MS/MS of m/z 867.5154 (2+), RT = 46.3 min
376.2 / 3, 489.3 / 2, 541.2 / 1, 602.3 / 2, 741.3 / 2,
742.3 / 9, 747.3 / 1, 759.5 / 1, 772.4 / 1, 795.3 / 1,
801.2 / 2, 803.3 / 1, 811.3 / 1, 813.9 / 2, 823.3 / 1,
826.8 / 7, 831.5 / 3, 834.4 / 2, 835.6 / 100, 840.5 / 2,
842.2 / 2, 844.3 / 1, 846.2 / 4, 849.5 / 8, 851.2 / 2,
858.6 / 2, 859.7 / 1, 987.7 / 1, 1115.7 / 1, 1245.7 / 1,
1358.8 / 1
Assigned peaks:
m/z 376.2: y(1) +K[+229.1629]
m/z 489.3: y(2) +L
m/z 1245.7: b(8)
Interpretation: [+229.1629]-EM[+15.9949]LQQSK[+42.0106]ILK[+229.1629]
Posterior probability: 0.90
Formula: C71[13C]8H138N16[15N]2O22S
Monoisotopic mass: 1733.0163 Da
Mass error: -0.0 ppm
Explained intensity: 3%
Bond coverage: 2 of 9
Observed mass: 1733.016 Da
Residues the ladder does not order: E1-I8

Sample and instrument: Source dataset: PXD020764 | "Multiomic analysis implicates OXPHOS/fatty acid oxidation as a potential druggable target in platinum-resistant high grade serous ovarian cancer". This one is from Homo sapiens. The digest was prepared with trypsin. MS instrument: Orbitrap Fusion | fragmentation: CID. The fragment scans are low resolution (about ±0.5 m/z).